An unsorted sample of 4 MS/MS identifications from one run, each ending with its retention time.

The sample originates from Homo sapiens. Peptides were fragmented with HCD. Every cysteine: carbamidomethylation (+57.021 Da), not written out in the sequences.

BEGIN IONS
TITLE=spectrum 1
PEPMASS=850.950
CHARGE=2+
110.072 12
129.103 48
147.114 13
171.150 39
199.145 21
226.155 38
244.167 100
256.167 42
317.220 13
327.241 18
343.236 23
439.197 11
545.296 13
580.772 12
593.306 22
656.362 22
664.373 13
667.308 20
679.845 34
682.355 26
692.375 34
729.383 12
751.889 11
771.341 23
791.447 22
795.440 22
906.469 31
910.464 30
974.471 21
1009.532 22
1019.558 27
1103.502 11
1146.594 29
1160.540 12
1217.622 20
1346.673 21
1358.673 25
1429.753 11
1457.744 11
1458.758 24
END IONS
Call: VVGVEAHVDIHSDVPK (good, 90%)
Explained peaks:
| m/z | ion |
|---|---|
| 110.072 | imm(H) |
| 129.103 | y1-H2O |
| 147.114 | y1 |
| 171.150 | a2 |
| 199.145 | b2 |
| 226.155 | y2-H2O |
| 244.167 | y2 |
| 256.167 | b3 |
| 343.236 | y3 |
| 439.197 | int. HSDV |
| 545.296 | y5 |
| 679.845 | b13++ |
| 682.355 | y6 |
| 692.375 | b7 |
| 729.383 | b14++ |
| 751.889 | y14++ |
| 791.447 | b8 |
| 795.440 | y7 |
| 906.469 | b9 |
| 910.464 | y8 |
| 1009.532 | y9 |
| 1019.558 | b10 |
| 1146.594 | y10 |
| 1217.622 | y11 |
| 1346.673 | y12 |
| 1358.673 | b13 |
| 1429.753 | a14 |
| 1457.744 | b14 |
tR = 34.0 min

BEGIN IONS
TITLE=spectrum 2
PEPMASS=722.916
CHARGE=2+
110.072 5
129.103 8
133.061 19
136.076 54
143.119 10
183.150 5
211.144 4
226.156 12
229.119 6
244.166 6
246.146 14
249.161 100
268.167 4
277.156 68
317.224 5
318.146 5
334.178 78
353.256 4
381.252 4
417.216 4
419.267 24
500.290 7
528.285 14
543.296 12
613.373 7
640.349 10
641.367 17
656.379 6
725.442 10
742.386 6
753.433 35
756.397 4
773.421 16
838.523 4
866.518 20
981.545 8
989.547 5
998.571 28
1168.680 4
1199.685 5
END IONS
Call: YLGIPKPYGPIIN (firm, 99%)
Explained peaks:
| m/z | ion |
|---|---|
| 133.061 | y1 |
| 136.076 | imm(Y) |
| 183.150 | int. IP-CO |
| 211.144 | int. IP |
| 226.156 | int. PK |
| 229.119 | y2-NH3 |
| 246.146 | y2 |
| 249.161 | a2 |
| 268.167 | int. GIP |
| 277.156 | b2 |
| 318.146 | int. PYG |
| 334.178 | b3 |
| 381.252 | int. LGIP |
| 528.285 | int. PYGPI |
| 543.296 | int. PKPYG |
| 640.349 | int. PKPYGP |
| 641.367 | int. PYGPII |
| 756.397 | y7-NH3 |
| 773.421 | y7 |
| 981.545 | y9-NH3 |
| 989.547 | b9 |
| 998.571 | y9 |
| 1168.680 | y11 |
| 1199.685 | b11 |
tR = 48.3 min

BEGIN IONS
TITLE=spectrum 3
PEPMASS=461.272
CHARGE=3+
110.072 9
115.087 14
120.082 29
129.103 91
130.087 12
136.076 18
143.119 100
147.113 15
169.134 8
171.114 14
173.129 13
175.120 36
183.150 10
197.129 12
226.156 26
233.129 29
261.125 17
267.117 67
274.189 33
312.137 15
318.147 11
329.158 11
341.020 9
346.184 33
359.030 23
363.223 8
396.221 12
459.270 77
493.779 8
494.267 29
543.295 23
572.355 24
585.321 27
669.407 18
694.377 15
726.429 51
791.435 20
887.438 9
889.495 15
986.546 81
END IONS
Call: GIPKPYGPIINGR (firm, 99%)
Explained peaks:
| m/z | ion |
|---|---|
| 136.076 | imm(Y) |
| 143.119 | a2 |
| 171.114 | b2 |
| 175.120 | y1 |
| 226.156 | int. PK |
| 233.129 | int. PY-CO |
| 261.125 | int. PY |
| 318.147 | int. PYG |
| 329.158 | y3-NH3 |
| 346.184 | y3 |
| 459.270 | y4 |
| 493.779 | y9++ |
| 543.295 | int. PKPYG |
| 572.355 | y5 |
| 669.407 | y6 |
| 726.429 | y7 |
| 889.495 | y8 |
| 986.546 | y9 |
tR = 37.1 min

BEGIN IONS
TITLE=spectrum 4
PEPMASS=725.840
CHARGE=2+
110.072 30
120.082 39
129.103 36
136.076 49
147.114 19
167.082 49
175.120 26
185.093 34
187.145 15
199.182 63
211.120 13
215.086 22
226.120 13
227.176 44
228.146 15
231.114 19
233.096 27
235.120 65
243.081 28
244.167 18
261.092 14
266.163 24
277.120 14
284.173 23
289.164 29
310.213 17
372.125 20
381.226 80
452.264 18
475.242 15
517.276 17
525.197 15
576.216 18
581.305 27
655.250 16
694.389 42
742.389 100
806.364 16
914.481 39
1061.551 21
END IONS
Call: EMEFGYIEAPHK (firm, 99%)
Explained peaks:
| m/z | ion |
|---|---|
| 110.072 | imm(H) |
| 120.082 | imm(F) |
| 129.103 | y1-H2O |
| 136.076 | imm(Y) |
| 147.114 | y1 |
| 233.096 | a2 |
| 235.120 | int. PH |
| 243.081 | b2-H2O |
| 261.092 | b2 |
| 266.163 | y2-H2O |
| 277.120 | int. EF |
| 284.173 | y2 |
| 372.125 | b3-H2O |
| 381.226 | y3 |
| 452.264 | y4 |
| 576.216 | b5-H2O |
| 581.305 | y5 |
| 694.389 | y6 |
| 914.481 | y8 |
| 1061.551 | y9 |
tR = 48.6 min